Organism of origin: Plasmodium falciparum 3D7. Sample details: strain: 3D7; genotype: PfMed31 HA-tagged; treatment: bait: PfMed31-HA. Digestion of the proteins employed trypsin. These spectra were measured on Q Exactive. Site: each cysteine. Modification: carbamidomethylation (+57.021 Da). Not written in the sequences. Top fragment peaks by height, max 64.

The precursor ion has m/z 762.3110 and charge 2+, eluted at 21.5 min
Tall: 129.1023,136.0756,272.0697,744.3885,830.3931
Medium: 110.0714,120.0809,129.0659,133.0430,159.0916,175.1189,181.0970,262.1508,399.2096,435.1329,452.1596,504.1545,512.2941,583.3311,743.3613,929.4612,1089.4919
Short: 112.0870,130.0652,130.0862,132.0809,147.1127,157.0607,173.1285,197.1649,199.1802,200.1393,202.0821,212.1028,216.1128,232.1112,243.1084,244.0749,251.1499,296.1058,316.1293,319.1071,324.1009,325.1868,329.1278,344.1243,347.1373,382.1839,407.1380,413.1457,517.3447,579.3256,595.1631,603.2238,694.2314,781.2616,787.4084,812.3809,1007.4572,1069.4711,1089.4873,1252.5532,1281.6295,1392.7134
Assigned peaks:
175.12 → y1 +R
262.15 → y2 +S
399.21 → y3 +H
512.29 → y4 +I
583.33 → y5 +A
743.36 → y6 +C
830.39 → y7 +S
929.46 → y8 +V
1089.49 → y9 +C
1252.55 → y10 +Y
272.07 → b2 +[Gln->pyro-Glu]-QC
435.13 → b3 +Y
595.16 → b4 +C
694.23 → b5 +V
781.26 → b6 +S
382.18 → y3-NH3
812.38 → y7-H2O
244.07 → a2
407.14 → a3
251.15 → int. IH
296.11 → int. CY-CO
319.11 → int. SCA
324.10 → int. CY
329.13 → int. CVS-H2O
347.14 → int. CVS
110.07 → Imm-H
112.09 → Imm-R-NH3
133.04 → Imm-C(cam)
136.08 → Imm-Y
Peptide: [Gln->pyro-Glu]-QCYCVSCAIHSR
Match confidence: 99%
Mods: cyclisation to pyroglutamate on the N-terminus
Chemical formula: C61H94N20O20S3
Calculated mass: 1522.6115 Da
Matched intensity: 60%
Bonds covered: 10 of 11
Protein: 40S ribosomal protein S26 (PF3D7_0217800, O96258)
Organism: Plasmodium falciparum
Neutral mass: 1522.607 Da
Order not fixed by the main ion series: Q1-C2